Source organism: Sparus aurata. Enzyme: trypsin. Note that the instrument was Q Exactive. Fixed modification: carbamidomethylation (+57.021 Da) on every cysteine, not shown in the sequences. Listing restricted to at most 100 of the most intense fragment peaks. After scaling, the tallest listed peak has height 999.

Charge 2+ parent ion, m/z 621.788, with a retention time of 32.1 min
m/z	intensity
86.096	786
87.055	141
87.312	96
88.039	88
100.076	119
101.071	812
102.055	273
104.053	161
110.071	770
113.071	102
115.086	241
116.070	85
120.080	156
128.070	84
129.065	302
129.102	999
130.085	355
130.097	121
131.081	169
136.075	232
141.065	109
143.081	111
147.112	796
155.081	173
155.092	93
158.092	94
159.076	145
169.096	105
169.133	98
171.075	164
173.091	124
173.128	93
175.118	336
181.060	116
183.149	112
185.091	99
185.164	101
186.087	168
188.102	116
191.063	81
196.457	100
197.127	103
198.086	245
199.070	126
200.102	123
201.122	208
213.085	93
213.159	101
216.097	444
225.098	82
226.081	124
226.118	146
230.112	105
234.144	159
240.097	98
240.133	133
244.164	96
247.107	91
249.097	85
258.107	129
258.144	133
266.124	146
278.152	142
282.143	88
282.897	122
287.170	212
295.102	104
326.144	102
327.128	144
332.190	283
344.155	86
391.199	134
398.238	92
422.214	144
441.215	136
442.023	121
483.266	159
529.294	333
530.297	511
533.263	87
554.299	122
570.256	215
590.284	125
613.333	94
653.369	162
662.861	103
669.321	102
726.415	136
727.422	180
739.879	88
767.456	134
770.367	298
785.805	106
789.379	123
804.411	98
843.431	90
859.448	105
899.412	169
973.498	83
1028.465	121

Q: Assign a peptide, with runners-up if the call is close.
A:
  TNQETVEYMK, 99%

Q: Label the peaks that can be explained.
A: Imm-N (87.055); Imm-Q (101.071); Imm-E (102.055); Imm-M (104.053); y1-18 (129.102); y1-17 (130.085); Imm-Y (136.075); y1 (147.112); a2 (188.102); b2-18 (198.086); b2-17 (199.070); b2 (216.097); y2 (278.152); b3-18 (326.144); b3-17 (327.128); b3 (344.155); y3 (441.215); y4 (570.256); y5 (669.321); y6 (770.367); y7 (899.412)

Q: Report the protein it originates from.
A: NACHT domain-containing protein (A0A671VR67), residues 687 to 696 (other genes whose proteins hold it: 12).